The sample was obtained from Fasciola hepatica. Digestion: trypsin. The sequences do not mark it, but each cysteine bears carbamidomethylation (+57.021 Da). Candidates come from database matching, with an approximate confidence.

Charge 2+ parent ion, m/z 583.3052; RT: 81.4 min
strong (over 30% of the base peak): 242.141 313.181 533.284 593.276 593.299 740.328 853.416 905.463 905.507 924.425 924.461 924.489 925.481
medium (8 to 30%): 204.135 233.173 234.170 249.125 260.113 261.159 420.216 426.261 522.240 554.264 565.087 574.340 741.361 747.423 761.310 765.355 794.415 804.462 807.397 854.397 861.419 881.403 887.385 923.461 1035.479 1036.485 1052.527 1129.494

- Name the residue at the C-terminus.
  R, that is, arginine.

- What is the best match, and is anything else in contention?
  IQALFAESMR [confident]

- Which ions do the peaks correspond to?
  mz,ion
522.240,y4
593.276,y5 +A
740.328,y6 +F
853.416,y7 +L
924.461,y8 +A
1052.527,y9 +Q
313.181,b3 +IQA
1035.479,y9-NH3

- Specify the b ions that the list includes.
  b3.